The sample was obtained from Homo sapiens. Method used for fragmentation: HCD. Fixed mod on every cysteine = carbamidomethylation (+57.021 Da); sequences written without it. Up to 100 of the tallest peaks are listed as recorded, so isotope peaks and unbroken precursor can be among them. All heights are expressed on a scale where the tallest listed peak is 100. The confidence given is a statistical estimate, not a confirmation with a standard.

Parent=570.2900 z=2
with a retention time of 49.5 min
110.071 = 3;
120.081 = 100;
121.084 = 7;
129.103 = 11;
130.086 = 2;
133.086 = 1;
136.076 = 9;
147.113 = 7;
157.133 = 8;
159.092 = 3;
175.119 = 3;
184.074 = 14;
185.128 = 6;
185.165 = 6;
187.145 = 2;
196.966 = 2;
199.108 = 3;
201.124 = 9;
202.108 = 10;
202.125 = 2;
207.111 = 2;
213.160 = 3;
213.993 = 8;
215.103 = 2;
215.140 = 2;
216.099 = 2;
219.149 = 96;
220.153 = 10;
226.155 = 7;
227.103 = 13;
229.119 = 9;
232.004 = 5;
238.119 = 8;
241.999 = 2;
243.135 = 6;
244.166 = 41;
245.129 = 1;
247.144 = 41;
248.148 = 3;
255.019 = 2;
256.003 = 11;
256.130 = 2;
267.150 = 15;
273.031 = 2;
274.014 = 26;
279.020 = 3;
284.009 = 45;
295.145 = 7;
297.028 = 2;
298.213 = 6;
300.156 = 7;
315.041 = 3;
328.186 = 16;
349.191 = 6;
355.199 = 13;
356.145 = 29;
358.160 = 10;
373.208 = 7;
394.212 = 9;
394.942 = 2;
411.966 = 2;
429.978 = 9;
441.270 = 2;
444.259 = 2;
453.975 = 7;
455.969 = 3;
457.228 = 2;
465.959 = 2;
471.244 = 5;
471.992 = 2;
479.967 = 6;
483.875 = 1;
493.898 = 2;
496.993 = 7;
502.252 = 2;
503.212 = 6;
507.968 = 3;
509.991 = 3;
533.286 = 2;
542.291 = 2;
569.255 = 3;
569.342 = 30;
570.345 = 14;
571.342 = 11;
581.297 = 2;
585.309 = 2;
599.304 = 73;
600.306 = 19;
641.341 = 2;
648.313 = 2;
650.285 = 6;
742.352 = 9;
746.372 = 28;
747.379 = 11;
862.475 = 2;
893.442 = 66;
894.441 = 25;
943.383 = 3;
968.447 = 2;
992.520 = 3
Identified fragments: y1 +K (147.113), y2 +P (244.166), y3 +E (373.208), y4 +E (502.252), y5 +P (599.304), y5(2+) (300.156), y6 +F (746.372), y7 +F (893.442), b2 +FV (247.144), b3 +F (394.212), y1-H2O (129.103), y1-NH3 (130.086), y2-H2O (226.155), y3-H2O (355.199), y5-H2O (581.297), a2 (219.149), int PE-CO (199.108), int PE (227.103), int FP (245.129), int FF-CO (267.150), int FF (295.145), int PEE (356.145), int FPEE (503.212), immonium F (120.081), immonium F M+1 (121.084), a2 M+1 (220.153), b2 M+1 (248.148), y5 M+1 (600.306), y6 M+1 (747.379), y7 M+1 (894.441)
Peptide matches: {"FVFFPEEPK": 0.90}
Modified residues: none
Mass error: -3.9 ppm
Share of listed intensity explained: 62%
Backbone bonds with an ion: 7 of 8
Source protein: DNA-directed RNA polymerases I, II, and III subunit RPABC1 (POLR2E, P19388)
Residues: 73-81
Precursor neutral mass: 1138.565 Da
Order taken from the database: F1-V2